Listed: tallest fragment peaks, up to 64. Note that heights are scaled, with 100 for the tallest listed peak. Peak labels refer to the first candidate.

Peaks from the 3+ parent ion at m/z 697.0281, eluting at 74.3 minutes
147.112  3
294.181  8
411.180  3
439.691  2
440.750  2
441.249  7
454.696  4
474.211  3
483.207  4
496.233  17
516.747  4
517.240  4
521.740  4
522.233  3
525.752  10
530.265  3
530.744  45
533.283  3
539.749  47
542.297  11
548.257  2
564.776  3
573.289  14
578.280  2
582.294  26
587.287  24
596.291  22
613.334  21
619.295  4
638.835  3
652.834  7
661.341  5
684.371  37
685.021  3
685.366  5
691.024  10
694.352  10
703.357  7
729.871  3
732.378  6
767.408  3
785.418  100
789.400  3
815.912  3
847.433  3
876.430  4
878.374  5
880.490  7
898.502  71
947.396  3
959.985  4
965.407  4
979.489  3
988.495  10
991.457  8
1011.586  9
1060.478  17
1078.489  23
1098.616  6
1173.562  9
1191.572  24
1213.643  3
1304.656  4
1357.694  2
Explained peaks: 147.112: y1+ +K, 294.181: y2+ +F, 441.249: y3+ +F, 542.297: y4+ +T, 613.334: y5+ +A, 684.371: y6+ +A, 785.418: y7+ +T, 898.502: y8+ +L, 1011.586: y9+ +L, 1098.616: y10+ +S, 1213.643: y11+ +D, 1357.694: y13+ +GS, 847.433: y16++ +HQA, 959.985: y18++ +PQ, 988.495: y19++ +G, 533.283: b5+, 661.341: b6+ +Q, 732.378: b7+ +A, 789.400: b8+ +G, 876.430: b9+ +S, 991.457: b10+ +D, 496.233: b10++, 1078.489: b11+ +S, 539.749: b11++, 1191.572: b12+ +L, 596.291: b12++, 1304.656: b13+ +L, 652.834: b13++, 703.357: b14++ +T, 767.408: y7-H2O+, 880.490: y8-H2O+, 440.750: y8-H2O++, 979.489: y19-H2O++, 1060.478: b11-H2O+, 530.744: b11-H2O++, 1173.562: b12-H2O+, 587.287: b12-H2O++, 694.352: b14-H2O++, 729.871: b15-H2O++, 815.912: b17-H2O++, 691.024: p-H2O+++, 619.295: internal PQHQAG
Best candidate: IGPQHQAGSDSLLTAATFFK
Confidence: 0.99
Other contenders: none
Mods: none | Intensity explained: 84% | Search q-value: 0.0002 | Measured neutral mass: 2088.062 Da

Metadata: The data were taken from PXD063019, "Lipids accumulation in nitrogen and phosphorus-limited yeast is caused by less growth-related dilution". Species in the dataset: Yarrowia lipolytica and Rhodotorula toruloides. Experimental condition: strain: IFO0880; material: cells; method: label-free data-dependent acquisition, Orbitrap Fusion Lumos. Proteolysis: trypsin. For these spectra the fragmentation method was HCD.